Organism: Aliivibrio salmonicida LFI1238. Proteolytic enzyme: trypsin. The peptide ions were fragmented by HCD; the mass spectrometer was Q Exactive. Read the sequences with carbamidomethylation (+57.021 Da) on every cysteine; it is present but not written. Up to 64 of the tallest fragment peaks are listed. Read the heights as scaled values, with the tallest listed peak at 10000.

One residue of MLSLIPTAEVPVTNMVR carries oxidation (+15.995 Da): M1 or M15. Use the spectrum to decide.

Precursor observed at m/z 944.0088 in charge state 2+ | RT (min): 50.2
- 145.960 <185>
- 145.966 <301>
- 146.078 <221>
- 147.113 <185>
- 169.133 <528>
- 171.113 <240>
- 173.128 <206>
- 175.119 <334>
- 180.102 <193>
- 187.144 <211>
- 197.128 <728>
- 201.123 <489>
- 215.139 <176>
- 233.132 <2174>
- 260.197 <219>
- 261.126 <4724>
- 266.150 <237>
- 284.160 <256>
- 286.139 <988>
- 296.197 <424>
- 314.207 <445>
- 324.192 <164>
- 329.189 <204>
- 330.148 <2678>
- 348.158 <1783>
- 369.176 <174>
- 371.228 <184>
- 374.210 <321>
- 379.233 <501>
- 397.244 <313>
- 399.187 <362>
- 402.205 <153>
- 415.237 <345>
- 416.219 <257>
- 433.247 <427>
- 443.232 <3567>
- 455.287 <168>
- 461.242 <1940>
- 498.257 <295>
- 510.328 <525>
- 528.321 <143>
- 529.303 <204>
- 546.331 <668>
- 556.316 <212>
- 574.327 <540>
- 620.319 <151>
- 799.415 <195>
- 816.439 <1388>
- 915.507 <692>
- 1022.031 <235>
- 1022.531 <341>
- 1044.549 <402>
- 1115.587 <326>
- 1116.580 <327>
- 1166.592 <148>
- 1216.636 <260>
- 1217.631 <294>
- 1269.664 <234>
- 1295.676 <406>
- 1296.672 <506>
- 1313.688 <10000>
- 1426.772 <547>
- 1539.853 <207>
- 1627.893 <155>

Result: site M1, M(+15.99)LSLIPTAEVPVTNMVR. The ions b2 at 261.126, b4 at 461.242 and y12 at 1313.688 fit M1 and not M15.

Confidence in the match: 0.99
What each peak is: 173.128 int. LS-CO, 175.119 y1, 197.128 b2-CH4SO, 201.123 int. LS, 233.132 a2, 261.126 b2, 284.160 b3-CH4SO, 296.197 int. VPV, 314.207 int. LSL, 330.148 b3-H2O, 348.158 b3, 397.244 b4-CH4SO, 399.187 int. PTAE, 433.247 a4, 443.232 b4-H2O, 461.242 b4, 498.257 int. PTAEV, 510.328 b5-CH4SO, 546.331 a5, 556.316 b5-H2O, 574.327 b5, 620.319 y5, 799.415 y7-NH3, 816.439 y7, 915.507 y8, 1044.549 y9, 1115.587 y10, 1216.636 y11, 1217.631 y11 13C, 1295.676 y12-H2O, 1296.672 y12-NH3, 1313.688 y12, 1426.772 y13, 1539.853 y14